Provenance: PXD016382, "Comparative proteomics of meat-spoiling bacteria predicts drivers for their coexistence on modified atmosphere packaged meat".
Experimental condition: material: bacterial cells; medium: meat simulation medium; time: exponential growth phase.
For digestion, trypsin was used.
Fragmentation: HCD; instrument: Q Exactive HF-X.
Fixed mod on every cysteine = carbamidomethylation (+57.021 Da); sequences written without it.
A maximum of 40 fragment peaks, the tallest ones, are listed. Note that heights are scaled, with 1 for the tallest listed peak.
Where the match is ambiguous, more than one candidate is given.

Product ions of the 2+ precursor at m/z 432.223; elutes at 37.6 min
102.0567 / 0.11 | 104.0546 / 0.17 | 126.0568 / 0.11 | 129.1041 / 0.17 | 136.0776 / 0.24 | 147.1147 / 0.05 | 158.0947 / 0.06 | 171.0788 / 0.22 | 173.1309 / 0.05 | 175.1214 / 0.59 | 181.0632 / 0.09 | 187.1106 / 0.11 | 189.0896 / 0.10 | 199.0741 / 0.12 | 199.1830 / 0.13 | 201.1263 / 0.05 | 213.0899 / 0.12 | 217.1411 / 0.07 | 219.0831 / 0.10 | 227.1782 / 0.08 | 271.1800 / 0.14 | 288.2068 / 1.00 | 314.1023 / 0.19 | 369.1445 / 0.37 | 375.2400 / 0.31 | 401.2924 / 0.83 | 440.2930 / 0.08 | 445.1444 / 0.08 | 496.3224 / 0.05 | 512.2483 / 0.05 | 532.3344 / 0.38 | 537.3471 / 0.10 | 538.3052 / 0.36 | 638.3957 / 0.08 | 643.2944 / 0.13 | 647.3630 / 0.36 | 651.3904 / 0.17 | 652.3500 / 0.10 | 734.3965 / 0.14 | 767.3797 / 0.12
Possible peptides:
1. ESDMILR (prob. 99%)
Formula: C35H62N10O13S
Monoisotopic mass: 862.4219 Da
Bond coverage: 6 of 6
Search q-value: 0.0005
Source protein: GMP synthase [glutamine-hydrolyzing] (guaA, A0A5F0MV55)
Location: 413-419
Taxon: Carnobacterium divergens
Residues whose order the peaks leave open: none
Fragment annotation: 175.1214 [y1], 288.2068 [y2], 401.2924 [y3], 532.3344 [y4], 647.3630 [y5], 734.3965 [y6], 158.0947 [y1-NH3], 271.1800 [y2-NH3], 199.0741 [b2-H2O], 314.1023 [b3-H2O], 445.1444 [b4-H2O], 102.0567 [a1], 189.0896 [a2], 199.1830 [internal IL-CO], 227.1782 [internal IL], 104.0546 [imm(M)]